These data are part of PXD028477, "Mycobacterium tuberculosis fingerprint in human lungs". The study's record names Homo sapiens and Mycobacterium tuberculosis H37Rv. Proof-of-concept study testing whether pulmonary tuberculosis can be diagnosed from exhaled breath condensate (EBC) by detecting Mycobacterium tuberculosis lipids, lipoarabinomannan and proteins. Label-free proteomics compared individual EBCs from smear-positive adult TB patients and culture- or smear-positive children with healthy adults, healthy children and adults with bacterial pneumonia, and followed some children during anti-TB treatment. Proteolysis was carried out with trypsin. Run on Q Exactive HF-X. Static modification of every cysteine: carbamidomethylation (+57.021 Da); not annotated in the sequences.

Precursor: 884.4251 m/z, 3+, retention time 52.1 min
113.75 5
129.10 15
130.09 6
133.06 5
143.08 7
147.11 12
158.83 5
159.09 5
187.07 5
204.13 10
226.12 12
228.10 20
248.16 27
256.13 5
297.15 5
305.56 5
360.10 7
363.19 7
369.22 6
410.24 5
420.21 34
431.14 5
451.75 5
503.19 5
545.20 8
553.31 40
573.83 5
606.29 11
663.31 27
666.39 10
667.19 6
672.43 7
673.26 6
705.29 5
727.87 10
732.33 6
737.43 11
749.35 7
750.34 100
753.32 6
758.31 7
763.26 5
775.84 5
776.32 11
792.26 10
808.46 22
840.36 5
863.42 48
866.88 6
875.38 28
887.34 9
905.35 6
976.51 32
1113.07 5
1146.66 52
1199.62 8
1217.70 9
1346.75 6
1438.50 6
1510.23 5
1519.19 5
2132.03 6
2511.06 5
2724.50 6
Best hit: EQM(+15.99)SAAAAVDEDAEAPGAIAALPSPPR (probable, 90%)
Modifications: oxidation on M3
Elemental formula: C111H179N31O42S
Calculated mass: 2650.2545 Da
Cleavages seen: 11 of 26
Protein match: Probable fatty acid synthase Fas (Fatty acid synthetase) (fas, P95029)
Position in protein: 2394-2420
Residues the ladder does not order: E1-A7, D10-A13, P16-I19, P23-S24, P25-R27
Fragment annotation:
113.75 5 ?
129.10 15 ?
130.09 6 ?
133.06 5 ?
143.08 7 ?
147.11 12 ?
158.83 5 ?
159.09 5 ?
187.07 5 ?
204.13 10 ?
226.12 12 internal APG
228.10 20 ?
248.16 27 ?
256.13 5 ?
297.15 5 internal APGA
305.56 5 ?
360.10 7 internal DED
363.19 7 ?
369.22 6 y3
410.24 5 internal PGAIA
420.21 34 ?
431.14 5 internal DEDA
451.75 5 ?
503.19 5 ?
545.20 8 b5-18
553.31 40 y5
573.83 5 y12^2
606.29 11 ?
663.31 27 ?
666.39 10 y6
667.19 6 ?
672.43 7 ?
673.26 6 ?
705.29 5 b7
727.87 10 ?
732.33 6 ?
737.43 11 y7
749.35 7 ?
750.34 100 ?
753.32 6 ?
758.31 7 b8-18
763.26 5 ?
775.84 5 ?
776.32 11 b8
792.26 10 ?
808.46 22 y8
840.36 5 ?
863.42 48 ?
866.88 6 ?
875.38 28 b9
887.34 9 ?
905.35 6 ?
976.51 32 ?
1113.07 5 ?
1146.66 52 y12
1199.62 8 ?
1217.70 9 y13
1346.75 6 y14
1438.50 6 ?
1510.23 5 ?
1519.19 5 ?
2132.03 6 ?
2511.06 5 ?
2724.50 6 ?